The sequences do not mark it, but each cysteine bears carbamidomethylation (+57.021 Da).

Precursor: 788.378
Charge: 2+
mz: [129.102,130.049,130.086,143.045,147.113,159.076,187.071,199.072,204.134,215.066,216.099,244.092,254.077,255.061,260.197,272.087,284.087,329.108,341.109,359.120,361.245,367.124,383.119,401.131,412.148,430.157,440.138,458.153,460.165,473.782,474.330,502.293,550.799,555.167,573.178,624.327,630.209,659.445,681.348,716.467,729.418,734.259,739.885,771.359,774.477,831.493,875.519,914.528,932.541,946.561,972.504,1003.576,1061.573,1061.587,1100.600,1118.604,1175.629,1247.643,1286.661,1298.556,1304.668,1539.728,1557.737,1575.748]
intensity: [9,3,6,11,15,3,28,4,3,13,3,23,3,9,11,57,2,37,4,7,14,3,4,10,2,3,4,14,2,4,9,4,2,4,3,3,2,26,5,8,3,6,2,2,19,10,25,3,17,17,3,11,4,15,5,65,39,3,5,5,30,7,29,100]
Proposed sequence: no reliable match
Neutral mass: 1574.741 Da

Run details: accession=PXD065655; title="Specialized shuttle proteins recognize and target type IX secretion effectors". The specimen is from Flavobacterium johnsoniae. Enzyme used for proteolysis: trypsin. Measurements were performed with Q Exactive Plus as the instrument. Processing: isotope clusters collapsed and converted to charge 1; other peaks left as measured.